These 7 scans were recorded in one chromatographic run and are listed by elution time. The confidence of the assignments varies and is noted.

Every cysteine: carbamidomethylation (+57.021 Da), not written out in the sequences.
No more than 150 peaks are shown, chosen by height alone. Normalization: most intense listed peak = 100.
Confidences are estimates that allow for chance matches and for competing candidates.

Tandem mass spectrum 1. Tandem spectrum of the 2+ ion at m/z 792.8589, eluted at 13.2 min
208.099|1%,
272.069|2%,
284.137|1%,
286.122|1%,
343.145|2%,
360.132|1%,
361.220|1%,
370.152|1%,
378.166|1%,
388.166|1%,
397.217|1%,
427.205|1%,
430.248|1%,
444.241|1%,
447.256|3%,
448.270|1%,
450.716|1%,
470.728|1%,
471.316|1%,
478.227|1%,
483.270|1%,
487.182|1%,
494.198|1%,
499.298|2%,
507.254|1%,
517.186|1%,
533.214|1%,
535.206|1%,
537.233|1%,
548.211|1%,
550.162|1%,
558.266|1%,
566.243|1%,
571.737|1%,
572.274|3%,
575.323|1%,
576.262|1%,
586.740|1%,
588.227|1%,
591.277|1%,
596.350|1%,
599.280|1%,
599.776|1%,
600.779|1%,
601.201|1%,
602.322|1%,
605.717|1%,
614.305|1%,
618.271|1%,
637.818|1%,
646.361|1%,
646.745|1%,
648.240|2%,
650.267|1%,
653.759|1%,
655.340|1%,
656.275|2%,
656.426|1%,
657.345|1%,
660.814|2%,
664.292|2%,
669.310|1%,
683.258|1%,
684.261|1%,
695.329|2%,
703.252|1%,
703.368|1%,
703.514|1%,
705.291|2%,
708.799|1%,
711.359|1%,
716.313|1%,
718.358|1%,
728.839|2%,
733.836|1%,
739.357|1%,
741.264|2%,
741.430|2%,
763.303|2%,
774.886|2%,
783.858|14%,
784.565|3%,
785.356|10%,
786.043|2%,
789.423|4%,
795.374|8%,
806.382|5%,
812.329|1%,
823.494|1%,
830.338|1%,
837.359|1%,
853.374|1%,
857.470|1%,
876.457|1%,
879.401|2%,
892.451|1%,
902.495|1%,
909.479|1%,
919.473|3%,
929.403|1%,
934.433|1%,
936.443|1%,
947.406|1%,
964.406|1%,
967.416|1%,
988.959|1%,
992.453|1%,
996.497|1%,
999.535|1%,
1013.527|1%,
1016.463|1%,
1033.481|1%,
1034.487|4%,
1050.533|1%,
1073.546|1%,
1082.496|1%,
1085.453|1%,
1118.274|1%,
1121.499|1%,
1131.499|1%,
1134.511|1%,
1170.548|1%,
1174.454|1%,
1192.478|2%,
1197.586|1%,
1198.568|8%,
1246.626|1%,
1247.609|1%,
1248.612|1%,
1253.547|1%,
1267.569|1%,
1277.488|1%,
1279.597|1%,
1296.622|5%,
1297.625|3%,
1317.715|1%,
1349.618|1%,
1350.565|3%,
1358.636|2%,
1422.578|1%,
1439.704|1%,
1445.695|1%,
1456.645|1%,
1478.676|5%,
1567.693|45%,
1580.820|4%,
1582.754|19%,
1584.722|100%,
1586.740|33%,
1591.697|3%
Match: QCVYDLCAQKGDK 0.90
Monoisotopic mass: 1583.7072 Da
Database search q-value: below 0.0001
From protein: IgGFc-binding protein (FCGBP, Q9Y6R7)
Protein positions: 5075-5087
Peak identities: 447.256 (y4), 575.323 (y5 +Q), 646.361 (y6 +A), 806.382 (y7 +C), 919.473 (y8 +L), 1034.487 (y9 +D), 599.280 (y10^2 +Y), 1296.622 (y11 +V), 1456.645 (y12 +C), 728.839 (y12^2), 388.166 (b3 +QCV), 1279.597 (y11-NH3), 272.069 (b2-NH3), 370.152 (b3-H2O), 533.214 (b4-H2O), 648.240 (b5-H2O), 783.858 (parent-H2O^2), 1584.722 (parent), 599.776 (y10^2 13C), 1297.625 (y11 13C)

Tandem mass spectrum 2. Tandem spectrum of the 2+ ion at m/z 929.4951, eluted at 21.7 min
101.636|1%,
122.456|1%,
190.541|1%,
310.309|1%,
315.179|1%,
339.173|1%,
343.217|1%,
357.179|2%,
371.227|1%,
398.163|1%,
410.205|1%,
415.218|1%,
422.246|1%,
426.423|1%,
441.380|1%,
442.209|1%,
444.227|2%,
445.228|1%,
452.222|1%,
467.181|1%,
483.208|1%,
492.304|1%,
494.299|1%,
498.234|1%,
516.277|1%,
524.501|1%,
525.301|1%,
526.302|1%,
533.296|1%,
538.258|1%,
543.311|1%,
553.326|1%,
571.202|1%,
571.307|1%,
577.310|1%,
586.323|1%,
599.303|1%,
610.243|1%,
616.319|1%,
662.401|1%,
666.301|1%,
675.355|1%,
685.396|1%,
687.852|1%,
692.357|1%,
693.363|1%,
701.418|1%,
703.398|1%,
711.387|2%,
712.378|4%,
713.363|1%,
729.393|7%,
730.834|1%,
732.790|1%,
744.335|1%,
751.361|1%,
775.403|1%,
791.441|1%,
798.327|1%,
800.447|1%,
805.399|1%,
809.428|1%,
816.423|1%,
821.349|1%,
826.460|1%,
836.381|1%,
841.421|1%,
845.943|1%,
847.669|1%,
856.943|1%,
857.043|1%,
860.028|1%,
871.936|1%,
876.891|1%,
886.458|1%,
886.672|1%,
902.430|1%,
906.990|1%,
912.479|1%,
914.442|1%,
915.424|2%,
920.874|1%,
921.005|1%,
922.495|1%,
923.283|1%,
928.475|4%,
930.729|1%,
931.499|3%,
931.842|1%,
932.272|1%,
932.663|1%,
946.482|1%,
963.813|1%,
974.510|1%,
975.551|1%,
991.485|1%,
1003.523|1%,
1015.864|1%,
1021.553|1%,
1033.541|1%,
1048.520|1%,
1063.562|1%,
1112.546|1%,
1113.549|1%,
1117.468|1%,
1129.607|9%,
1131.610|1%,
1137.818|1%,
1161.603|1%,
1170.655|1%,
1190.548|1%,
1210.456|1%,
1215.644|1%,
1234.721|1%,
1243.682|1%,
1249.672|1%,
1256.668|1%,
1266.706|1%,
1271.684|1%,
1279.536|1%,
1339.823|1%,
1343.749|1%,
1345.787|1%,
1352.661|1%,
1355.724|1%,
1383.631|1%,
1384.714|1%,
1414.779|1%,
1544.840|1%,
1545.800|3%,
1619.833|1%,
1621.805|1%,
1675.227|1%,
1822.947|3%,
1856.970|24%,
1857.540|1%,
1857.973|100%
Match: WKEATIPGHLNSYTIK 0.60
Peak identities: 1129.607 (y10), 1343.749 (y12 +TI), 1414.779 (y13 +A), 315.179 (b2 +WK), 444.227 (b3 +E), 616.319 (b5 +AT), 729.393 (b6 +I), 826.460 (b7 +P), 498.234 (b4-NH3), 711.387 (b6-H2O), 712.378 (b6-NH3), 809.428 (b7-NH3), 445.228 (b3 13C)

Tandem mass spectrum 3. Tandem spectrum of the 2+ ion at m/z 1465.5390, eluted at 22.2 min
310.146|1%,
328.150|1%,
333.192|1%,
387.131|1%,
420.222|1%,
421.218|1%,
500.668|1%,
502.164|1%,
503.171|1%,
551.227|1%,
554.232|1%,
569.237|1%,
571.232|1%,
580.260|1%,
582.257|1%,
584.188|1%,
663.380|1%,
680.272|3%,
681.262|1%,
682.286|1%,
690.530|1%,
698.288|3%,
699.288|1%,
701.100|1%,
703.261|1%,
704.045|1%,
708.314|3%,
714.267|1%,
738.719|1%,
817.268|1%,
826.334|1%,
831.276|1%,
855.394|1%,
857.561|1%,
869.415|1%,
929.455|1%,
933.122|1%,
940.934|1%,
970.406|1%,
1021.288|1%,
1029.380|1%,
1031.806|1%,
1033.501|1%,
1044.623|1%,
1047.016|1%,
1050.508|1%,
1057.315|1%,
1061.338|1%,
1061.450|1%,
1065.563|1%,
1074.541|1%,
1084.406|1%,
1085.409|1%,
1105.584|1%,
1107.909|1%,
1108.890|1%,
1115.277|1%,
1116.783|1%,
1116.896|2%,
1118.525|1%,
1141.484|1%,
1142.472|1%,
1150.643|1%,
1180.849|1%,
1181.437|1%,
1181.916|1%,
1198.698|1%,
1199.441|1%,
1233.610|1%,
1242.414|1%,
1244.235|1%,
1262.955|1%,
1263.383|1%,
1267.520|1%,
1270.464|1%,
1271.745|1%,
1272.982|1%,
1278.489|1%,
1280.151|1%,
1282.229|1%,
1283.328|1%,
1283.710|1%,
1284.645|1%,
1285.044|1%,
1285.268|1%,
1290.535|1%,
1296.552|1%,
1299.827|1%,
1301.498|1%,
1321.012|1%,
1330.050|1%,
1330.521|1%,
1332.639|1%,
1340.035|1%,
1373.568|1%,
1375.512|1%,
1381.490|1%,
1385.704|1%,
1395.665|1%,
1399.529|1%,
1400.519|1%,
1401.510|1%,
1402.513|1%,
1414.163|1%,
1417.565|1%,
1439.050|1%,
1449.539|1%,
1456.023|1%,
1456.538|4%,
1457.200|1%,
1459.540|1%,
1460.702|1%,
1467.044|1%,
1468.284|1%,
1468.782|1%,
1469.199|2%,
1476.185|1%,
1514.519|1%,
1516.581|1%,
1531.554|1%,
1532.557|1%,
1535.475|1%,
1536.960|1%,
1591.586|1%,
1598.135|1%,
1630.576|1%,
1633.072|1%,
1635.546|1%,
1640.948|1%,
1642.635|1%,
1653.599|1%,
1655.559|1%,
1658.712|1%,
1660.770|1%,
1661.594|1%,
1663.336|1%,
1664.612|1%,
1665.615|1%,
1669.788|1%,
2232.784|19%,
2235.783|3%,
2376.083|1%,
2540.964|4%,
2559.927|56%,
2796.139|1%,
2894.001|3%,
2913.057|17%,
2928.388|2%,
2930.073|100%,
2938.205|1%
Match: [Gln->pyro-Glu]-QCVPTEPCEDAEDDCGNDFQCSTGR 0.90
Monoisotopic mass: 2929.0531 Da
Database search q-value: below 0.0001
From protein: Complement component C9 (C9, P02748)
Protein positions: 87-111
Peak identities: 333.192 (y3 +TGR), 420.222 (y4 +S), 708.314 (y6 +QC), 970.406 (y8 +DF), 1301.498 (y11 +CGN), 1531.554 (y13 +DD), 2232.784 (y19), 1116.896 (y19^2), 2559.927 (y22 +PTE), 569.237 (b5), 1084.406 (b9), 1199.441 (b10 +D), 1270.464 (b11 +A), 551.227 (b5-H2O), 680.272 (b6-H2O), 1381.490 (b12-H2O), 1456.538 (parent-H2O^2), 2930.073 (parent), 328.150 (int(PTE)), 387.131 (int(EPC)), 1085.409 (b9 13C), 1532.557 (y13 13C)

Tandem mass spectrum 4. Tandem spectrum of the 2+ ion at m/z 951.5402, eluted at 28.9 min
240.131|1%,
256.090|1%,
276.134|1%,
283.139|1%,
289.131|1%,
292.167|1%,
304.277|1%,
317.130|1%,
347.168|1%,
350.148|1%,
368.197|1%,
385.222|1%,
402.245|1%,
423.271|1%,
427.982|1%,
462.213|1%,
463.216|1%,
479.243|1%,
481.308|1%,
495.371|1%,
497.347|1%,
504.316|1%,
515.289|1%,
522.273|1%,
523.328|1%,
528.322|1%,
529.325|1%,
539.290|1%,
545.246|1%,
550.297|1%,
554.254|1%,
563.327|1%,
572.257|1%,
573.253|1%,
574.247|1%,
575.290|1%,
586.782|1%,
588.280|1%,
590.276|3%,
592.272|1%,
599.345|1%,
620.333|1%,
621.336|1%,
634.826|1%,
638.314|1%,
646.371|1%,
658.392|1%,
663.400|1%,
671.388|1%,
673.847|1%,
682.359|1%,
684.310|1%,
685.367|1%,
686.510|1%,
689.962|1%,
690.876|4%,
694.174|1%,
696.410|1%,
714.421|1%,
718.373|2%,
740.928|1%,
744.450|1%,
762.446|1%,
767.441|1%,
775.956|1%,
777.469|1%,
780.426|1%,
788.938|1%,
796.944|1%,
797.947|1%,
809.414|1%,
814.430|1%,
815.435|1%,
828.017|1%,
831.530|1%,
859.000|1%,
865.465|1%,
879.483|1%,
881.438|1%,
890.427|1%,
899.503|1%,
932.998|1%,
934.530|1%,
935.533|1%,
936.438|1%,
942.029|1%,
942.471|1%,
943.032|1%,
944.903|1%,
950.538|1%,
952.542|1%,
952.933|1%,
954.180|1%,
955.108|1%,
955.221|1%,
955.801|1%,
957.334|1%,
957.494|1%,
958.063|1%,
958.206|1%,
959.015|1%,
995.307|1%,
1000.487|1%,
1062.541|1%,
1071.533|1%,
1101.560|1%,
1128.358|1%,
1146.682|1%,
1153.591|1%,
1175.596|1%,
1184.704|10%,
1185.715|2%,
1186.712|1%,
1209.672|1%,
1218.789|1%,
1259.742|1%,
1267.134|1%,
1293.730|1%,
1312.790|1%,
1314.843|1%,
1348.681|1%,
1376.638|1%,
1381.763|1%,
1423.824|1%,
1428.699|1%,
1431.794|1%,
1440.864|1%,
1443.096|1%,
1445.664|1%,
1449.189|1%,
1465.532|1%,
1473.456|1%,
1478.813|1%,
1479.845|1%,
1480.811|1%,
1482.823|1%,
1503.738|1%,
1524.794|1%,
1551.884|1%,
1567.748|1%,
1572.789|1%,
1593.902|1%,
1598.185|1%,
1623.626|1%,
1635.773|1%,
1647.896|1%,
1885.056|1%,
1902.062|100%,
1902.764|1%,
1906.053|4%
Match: WFQQKPGQAPVLVIYK 0.90
Monoisotopic mass: 1901.0563 Da
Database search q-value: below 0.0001
From protein: Immunoglobulin lambda variable 3-27 (IGLV3-27, P01718)
Protein positions: 53-68
Peak identities: 831.530 (y7), 1184.704 (y11), 1312.790 (y12 +K), 1440.864 (y13 +Q), 462.213 (b3 +WFQ), 590.276 (b4 +Q), 718.373 (b5 +K), 815.435 (b6 +P), 1000.487 (b8 +GQ), 1071.533 (b9 +A), 690.876 (b12^2 +PVL), 796.944 (b14^2 +VI), 292.167 (y2-H2O), 504.316 (y4-H2O), 1423.824 (y13-NH3), 1551.884 (y14-NH3), 572.257 (b4-H2O), 573.253 (b4-NH3), 682.359 (b12-NH3^2), 1902.062 (parent), 463.216 (b3 13C), 1185.715 (y11 13C), 1186.712 (y11 13C2)

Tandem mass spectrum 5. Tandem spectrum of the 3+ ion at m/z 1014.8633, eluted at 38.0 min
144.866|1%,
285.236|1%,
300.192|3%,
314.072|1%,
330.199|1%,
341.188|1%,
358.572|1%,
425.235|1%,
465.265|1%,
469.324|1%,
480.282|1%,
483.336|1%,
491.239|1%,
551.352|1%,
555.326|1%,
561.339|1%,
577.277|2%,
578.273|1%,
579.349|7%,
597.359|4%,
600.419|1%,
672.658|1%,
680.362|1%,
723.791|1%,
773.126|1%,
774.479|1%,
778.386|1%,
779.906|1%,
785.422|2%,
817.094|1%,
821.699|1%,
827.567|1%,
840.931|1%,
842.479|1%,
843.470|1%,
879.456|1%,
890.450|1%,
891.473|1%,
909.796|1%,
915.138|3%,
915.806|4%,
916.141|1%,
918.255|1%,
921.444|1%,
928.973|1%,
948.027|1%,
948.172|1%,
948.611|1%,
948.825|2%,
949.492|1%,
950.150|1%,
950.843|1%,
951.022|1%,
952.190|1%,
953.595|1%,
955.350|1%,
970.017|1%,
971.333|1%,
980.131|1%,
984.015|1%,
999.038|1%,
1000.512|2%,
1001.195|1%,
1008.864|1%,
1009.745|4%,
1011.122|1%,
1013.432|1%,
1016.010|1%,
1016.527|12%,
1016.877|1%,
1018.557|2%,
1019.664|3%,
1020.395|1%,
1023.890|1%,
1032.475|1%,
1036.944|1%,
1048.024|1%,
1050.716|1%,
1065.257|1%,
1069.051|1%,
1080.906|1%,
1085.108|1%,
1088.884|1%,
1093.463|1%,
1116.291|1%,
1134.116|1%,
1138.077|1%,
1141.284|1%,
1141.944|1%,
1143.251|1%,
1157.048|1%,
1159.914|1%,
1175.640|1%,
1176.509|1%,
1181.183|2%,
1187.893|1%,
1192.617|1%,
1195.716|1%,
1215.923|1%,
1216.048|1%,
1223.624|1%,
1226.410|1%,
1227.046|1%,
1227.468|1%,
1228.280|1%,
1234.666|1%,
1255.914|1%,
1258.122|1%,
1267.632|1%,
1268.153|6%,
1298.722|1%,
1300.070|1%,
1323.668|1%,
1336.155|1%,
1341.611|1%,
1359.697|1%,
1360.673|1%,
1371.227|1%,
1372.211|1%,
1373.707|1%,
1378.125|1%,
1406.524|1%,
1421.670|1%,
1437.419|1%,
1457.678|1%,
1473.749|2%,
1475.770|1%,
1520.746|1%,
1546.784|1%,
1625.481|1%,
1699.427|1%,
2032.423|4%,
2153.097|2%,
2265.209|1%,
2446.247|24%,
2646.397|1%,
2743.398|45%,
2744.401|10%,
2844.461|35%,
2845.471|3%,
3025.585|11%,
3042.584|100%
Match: VVTPLSPPTNLHLEANPDTGVLTVSWER 0.90
Monoisotopic mass: 3041.5822 Da
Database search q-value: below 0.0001
From protein: Fibronectin (FN1, P02751)
Protein positions: 1170-1197
Peak identities: 577.277 (y4), 1359.697 (y12), 680.362 (y12^2), 1473.749 (y13 +N), 2446.247 (y22), 1223.624 (y22^2), 2646.397 (y24 +LS), 1323.668 (y24^2), 2743.398 (y25 +P), 1372.211 (y25^2), 915.138 (y25^3), 2844.461 (y26 +T), 948.825 (y26^3), 300.192 (b3 +VVT), 597.359 (b6 +PLS), 785.422 (b15^2), 999.038 (b19^2), 2153.097 (b21 +GV), 1258.122 (y23-H2O^2), 579.349 (b6-H2O), 1175.640 (b23-NH3^2), 1268.153 (b25-H2O^2), 1008.864 (parent-H2O^3), 3042.584 (parent), 2744.401 (y25 13C), 2845.471 (y26 13C)

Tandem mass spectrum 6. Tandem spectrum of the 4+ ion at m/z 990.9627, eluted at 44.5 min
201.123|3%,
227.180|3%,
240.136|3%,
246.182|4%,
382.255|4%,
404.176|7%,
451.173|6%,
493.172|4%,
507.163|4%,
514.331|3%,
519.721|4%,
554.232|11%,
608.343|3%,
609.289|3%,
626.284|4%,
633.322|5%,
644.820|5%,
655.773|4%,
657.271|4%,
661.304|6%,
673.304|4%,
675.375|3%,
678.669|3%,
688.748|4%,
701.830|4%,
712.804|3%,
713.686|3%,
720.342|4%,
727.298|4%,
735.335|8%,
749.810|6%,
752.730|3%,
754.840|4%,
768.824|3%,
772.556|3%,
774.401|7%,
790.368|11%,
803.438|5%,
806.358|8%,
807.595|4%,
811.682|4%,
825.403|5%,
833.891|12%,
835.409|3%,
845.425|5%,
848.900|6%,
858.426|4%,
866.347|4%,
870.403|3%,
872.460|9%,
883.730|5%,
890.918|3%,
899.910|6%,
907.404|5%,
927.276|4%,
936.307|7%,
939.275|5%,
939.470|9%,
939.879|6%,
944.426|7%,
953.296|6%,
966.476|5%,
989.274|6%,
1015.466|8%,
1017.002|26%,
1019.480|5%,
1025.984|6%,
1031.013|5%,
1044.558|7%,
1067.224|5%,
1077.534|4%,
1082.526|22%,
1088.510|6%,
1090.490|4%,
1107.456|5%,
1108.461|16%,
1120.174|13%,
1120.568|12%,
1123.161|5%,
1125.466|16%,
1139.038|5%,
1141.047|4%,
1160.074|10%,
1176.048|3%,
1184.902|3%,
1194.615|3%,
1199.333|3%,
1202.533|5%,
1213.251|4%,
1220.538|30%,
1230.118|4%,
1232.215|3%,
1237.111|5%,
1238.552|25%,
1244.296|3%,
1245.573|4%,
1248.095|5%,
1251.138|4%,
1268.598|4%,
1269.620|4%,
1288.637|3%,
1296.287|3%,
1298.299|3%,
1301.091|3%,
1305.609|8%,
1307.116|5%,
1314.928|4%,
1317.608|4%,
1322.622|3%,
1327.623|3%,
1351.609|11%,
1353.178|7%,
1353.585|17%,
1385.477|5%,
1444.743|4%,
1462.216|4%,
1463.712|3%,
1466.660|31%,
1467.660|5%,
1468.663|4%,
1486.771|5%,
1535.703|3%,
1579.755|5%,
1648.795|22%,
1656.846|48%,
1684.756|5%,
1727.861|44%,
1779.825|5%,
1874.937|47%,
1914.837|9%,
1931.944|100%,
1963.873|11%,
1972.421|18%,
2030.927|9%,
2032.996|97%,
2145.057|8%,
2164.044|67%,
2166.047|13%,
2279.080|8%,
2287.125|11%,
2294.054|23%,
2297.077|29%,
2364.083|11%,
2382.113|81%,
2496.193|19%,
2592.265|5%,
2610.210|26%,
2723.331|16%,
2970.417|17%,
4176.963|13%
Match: YRGDQDATMSILDISMMTGFAPDTDDLKQLANGVDR 0.90
Monoisotopic mass: 3959.8340 Da
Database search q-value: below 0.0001
From protein: Complement C3 (C3, P01024)
Protein positions: 1392-1427
Peak identities: 872.460 (y8), 1444.743 (y13), 1656.846 (y15 +PD), 1727.861 (y16 +A), 1874.937 (y17 +F), 1931.944 (y18 +G), 966.476 (y18^2), 2032.996 (y19 +T), 1017.002 (y19^2), 2164.044 (y20 +M), 1082.526 (y20^2), 2382.113 (y22 +SM), 1248.095 (y23^2 +I), 2610.210 (y24 +D), 1305.609 (y24^2), 2723.331 (y25 +L), 1462.216 (y27^2 +SI), 806.358 (b7), 907.404 (b8 +T), 519.721 (b9^2 +M), 1125.466 (b10 +S), 1238.552 (b11 +I), 1351.609 (b12 +L), 1466.660 (b13 +D), 1579.755 (b14 +I), 790.368 (b14^2), 833.891 (b15^2 +S), 1015.466 (b18^2 +MMT), 1139.038 (y21-H2O^2), 2364.083 (y22-H2O), 2592.265 (y24-H2O), 1353.178 (y25-H2O^2), 1107.456 (b10-H2O), 1108.461 (b10-NH3), 554.232 (b10-H2O^2), 1220.538 (b11-H2O), 1648.795 (b15-H2O), 1779.825 (b16-H2O), 1301.091 (b24-NH3^2), 201.123 (int(SI)), 657.271 (int(PDTDDL)), 1467.660 (b13 13C), 1468.663 (b13 13C2)

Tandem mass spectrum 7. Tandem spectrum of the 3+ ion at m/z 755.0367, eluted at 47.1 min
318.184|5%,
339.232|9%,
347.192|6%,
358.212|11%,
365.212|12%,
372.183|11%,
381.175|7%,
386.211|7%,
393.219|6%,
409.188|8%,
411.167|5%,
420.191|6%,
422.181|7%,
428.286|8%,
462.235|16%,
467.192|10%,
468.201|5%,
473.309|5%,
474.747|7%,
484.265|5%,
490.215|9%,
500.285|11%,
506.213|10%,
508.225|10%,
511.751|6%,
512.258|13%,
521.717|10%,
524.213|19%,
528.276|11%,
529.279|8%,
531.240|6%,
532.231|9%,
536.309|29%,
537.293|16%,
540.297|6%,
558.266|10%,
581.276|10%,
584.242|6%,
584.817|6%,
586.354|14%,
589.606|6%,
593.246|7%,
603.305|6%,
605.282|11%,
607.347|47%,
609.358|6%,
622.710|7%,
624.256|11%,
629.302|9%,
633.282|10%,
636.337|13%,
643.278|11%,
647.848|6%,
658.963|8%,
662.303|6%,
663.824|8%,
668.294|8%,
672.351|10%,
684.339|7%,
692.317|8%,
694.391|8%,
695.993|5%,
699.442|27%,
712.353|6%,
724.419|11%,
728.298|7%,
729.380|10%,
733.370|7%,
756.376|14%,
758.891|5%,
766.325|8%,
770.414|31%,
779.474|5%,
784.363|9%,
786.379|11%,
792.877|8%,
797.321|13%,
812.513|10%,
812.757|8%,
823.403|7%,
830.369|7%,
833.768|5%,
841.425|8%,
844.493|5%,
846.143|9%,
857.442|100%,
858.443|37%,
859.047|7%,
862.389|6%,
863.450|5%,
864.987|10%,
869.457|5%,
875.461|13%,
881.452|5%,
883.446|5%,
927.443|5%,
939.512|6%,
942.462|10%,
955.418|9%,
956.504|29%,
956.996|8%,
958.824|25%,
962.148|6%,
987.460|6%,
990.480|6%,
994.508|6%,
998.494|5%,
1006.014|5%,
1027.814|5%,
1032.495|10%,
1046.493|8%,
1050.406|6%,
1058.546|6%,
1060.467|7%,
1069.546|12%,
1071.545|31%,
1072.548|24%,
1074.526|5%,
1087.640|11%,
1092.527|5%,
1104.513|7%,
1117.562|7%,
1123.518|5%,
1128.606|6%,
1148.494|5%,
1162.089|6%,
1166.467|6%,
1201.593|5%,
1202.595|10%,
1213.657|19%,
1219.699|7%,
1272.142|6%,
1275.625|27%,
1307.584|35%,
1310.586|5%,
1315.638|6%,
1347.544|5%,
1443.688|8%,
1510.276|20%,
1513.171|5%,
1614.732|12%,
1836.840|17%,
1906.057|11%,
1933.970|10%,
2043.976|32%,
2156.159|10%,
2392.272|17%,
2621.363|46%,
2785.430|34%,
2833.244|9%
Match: YSLFCLGFGFDVSYAFLEK 0.90
Monoisotopic mass: 2262.0707 Da
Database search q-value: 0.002
From protein: Inter-alpha-trypsin inhibitor heavy chain H4 (ITIH4, Q14624)
Protein positions: 410-428
Peak identities: 536.309 (y4), 607.347 (y5 +A), 770.414 (y6 +Y), 857.442 (y7 +S), 956.504 (y8 +V), 1071.545 (y9 +D), 1275.625 (y11 +GF), 784.363 (b6), 1307.584 (b11), 1201.593 (y10-NH3), 629.302 (y11-H2O^2), 998.494 (y17-NH3^2), 756.376 (a6), 318.184 (int(LGF)), 409.188 (int(GFGF)), 467.192 (int(FGFD)), 508.225 (int(SLFC)), 858.443 (y7 13C), 1072.548 (y9 13C)

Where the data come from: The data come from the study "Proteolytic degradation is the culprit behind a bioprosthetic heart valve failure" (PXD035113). The sample was prepared from Homo sapiens. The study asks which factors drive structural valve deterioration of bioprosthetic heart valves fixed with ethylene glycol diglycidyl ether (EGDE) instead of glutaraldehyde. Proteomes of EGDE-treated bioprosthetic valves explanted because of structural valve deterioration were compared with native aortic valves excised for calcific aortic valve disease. The protein sample was treated with trypsin for digestion. Acquired on maXis.